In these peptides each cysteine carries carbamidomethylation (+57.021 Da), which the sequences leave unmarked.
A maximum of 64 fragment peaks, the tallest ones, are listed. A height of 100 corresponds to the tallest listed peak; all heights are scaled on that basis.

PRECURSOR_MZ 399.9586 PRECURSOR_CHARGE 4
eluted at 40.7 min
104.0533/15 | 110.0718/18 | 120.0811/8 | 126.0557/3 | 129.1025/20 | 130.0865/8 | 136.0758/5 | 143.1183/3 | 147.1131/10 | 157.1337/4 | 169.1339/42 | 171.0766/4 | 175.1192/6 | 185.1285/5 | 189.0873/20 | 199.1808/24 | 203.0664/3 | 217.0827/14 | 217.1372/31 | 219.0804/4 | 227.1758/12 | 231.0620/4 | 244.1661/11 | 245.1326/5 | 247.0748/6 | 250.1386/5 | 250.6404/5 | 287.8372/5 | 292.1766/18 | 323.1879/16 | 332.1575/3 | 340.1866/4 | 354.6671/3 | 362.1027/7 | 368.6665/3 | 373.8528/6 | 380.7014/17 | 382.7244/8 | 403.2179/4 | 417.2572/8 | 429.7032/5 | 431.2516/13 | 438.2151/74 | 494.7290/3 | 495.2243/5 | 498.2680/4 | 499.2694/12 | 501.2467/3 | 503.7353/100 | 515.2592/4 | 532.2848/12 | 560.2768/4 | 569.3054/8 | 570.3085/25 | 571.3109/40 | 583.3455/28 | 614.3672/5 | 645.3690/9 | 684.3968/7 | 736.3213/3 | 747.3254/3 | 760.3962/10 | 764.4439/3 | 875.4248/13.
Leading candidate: CKYFHPPAHLQAK
Estimated confidence: fairly high
Elemental formula: C74H109N21O17S | Calculated mass: 1595.8031 Da | Matched intensity: 13% | Bond coverage: 3 of 12 | Order taken from the database: C1-H5, P7-A12
Explained peaks: imm. H = 110.0718 | imm. F = 120.0811 | y1-18 = 129.1025 | y1-17 = 130.0865 | imm. Y = 136.0758 | y1 = 147.1131 | y8^3 = 287.8372 | b5^2 = 368.6665 | y7^2 = 382.7244 | y8^2 = 431.2516 | b5 = 736.3213 | y7 = 764.4439

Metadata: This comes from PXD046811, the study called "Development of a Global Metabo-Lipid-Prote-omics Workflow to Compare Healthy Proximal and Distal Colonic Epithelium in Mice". Taxonomy: Mus musculus. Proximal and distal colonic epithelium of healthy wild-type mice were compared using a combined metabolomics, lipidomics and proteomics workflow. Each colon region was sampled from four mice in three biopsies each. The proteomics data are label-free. Experimental condition: genotype: wild type; health: healthy. The proteins underwent trypsin digestion. Instrument: Q Exactive HF-X (fragmentation by HCD).